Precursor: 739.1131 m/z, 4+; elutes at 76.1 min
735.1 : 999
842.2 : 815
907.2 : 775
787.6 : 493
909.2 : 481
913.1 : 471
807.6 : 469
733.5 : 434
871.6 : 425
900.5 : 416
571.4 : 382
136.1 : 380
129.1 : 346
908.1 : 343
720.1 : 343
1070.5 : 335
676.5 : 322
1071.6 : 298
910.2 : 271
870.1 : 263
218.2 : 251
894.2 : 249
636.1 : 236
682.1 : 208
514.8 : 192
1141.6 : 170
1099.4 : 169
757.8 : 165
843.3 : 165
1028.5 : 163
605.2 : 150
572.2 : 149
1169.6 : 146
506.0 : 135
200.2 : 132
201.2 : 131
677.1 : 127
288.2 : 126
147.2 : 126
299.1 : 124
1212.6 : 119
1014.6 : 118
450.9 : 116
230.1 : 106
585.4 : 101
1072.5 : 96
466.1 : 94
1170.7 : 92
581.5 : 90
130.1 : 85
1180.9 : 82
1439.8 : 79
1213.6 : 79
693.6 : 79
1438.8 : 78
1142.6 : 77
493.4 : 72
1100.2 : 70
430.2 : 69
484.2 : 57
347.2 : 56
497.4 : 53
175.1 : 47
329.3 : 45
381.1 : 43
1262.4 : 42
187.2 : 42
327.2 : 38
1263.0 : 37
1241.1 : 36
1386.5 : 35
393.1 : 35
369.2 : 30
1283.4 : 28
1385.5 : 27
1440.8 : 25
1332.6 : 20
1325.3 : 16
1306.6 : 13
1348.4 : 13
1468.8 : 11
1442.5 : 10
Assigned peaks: 842.2 b15^2+, 907.2 y15^2+ or b16^2+, 909.2 y23^3+, 913.1 b23^3+, 807.6 y13^2+, 871.6 y14^2+, 136.1 imm. Y, 129.1 y1-18, 720.1 b13^2+, 676.5 y17^3+, 870.1 b22^3+, 218.2 y2, 636.1 y10^2+, 514.8 b9^2+, 1141.6 y9 or b10, 757.8 y12^2+ or y19^3+, 1028.5 b9, 605.2 y15^3+ or b16^3+, 506.0 y12^3+ or b9-18^2+, 200.2 y2-18, 147.2 y1, 1212.6 b11, 230.1 b2, 581.5 y14^3+, 1439.8 b13, 1213.6 b11 isotope, 693.6 y11^2+, 347.2 y3, 329.3 y3-18, 1385.5 y11, 1440.8 b13 isotope
ID: NDANRLQDTIAKVEDEYRAFQEEAK (confidence 0.99)
Formula: C125H197N37O46
Mass error: +0.7 ppm
Intensity explained: 51%
From protein: Cytospin-A (Specc1l, Q2KN98)
Protein positions: 636-660
Taxon: Mus musculus
Observed mass: 2952.423 Da
Order not shown by the fragments: N1-D2, A3-D8, I10-A11, E16-E22

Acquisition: Species of origin: Mus musculus. Recorded for this sample: strain: TX1072 female embryonic stem cell line or derived clone; material: embryonic stem cell nuclear extract; extract: anti-FLAG immunoprecipitation, on-bead digest. Peptides were generated by digestion with trypsin. The instrument was Orbitrap Fusion, and the fragmentation method was HCD. Low-resolution MS/MS; allow 0.5 m/z on fragment masses.